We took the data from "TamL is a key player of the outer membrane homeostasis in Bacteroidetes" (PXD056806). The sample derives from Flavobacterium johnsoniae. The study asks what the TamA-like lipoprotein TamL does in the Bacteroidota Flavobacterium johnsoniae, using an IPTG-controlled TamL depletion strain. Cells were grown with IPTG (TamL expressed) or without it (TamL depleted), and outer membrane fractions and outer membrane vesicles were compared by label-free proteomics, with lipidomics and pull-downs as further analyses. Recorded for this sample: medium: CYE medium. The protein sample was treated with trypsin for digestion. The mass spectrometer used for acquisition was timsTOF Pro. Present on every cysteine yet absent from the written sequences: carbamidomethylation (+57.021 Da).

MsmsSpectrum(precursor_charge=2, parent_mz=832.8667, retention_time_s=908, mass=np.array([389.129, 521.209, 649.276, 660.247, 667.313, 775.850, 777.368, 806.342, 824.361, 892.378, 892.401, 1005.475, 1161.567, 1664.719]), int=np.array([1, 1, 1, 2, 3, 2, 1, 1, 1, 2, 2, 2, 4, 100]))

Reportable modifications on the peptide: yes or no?
No modifications to list.

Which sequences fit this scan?
DTDGDGVIDKQDACR
Probability correct: 0.99

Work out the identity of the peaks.
1664.719	p
1161.567	y(10)
667.313	y(12)++
1005.475	y(8)
660.247	b(7)
892.401	y(7)
389.129	b(4)
521.209	y(4)
777.368	y(6)
824.361	p-NH3++
649.276	y(5)

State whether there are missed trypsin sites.
1 missed, following K10.

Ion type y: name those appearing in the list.
y4, y5, y6, y7, y8, y10 and y12.

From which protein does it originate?
Thrombospondin type 3 repeat-containing protein (SAMN05444388_10561, A0A1M5NM96), residues 458 to 472; number of other genes with the same peptide: 1.

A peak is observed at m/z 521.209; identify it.
The peak at m/z 521.209 is assigned to y(4), which represents the last 4 residues (DACR), charge 1+.